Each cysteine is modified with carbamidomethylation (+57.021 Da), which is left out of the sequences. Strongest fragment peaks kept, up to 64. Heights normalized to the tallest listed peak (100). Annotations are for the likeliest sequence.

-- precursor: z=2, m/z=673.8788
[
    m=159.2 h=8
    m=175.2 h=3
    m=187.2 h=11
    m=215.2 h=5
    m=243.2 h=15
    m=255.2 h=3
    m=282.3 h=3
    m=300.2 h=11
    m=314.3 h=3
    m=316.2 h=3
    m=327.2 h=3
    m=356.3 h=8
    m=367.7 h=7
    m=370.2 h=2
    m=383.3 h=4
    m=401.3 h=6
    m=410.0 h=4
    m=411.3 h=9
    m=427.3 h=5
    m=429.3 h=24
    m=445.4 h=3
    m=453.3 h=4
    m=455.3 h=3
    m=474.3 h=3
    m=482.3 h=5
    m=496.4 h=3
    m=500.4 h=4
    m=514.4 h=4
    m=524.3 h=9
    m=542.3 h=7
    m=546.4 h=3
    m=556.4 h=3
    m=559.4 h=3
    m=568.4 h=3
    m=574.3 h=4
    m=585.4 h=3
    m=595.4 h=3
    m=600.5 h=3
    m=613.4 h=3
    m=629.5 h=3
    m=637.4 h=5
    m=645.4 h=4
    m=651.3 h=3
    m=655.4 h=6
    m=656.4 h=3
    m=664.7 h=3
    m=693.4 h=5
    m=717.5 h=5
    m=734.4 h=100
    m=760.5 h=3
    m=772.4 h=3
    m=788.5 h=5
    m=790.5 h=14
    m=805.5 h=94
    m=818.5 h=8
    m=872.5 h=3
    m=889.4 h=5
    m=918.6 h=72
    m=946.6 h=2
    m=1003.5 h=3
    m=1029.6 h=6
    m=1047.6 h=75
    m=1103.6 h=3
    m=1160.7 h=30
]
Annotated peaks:
y1 +R 175.2
y3 +FM 453.3
y5 +LA 637.4
y6 +P 734.4
y6++ 367.7
y7 +A 805.5
y8 +I 918.6
y9 +E 1047.6
y10 +I 1160.7
b2 +SV 187.2
b3 +I 300.2
b4 +E 429.3
b5 +I 542.3
b6 +A 613.4
y6-NH3 717.5
y7-NH3 788.5
y9-H2O 1029.6
b3-H2O 282.3
b4-H2O 411.3
b6-H2O 595.4
a2 159.2
a4 401.3
a5 514.4
y4 or b5-H2O 524.3
Peptide candidates:
1) SVIEIAPLAFMR (99%)
Formula: C62H103N15O16S | Precursor mass error: +0.2 ppm | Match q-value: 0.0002 | Order not shown by the fragments: S1-V2, L8-A9, F10-M11

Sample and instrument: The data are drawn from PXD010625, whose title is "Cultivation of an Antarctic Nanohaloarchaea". Conditions of this sample: run type: fraction series; organism: Candidatus Nanohaloarchaeum antarcticus with Halorubrum lacusprofundi (enrichment co-culture); material: cells (whole cell protein extract); extract: SDS-PAGE gel slice, in-gel trypsin digest; fraction: gel slice below 52 kDa. The protease here was trypsin. Instrument of acquisition: Orbitrap Fusion Lumos. The fragment scans are low resolution (about ±0.5 m/z).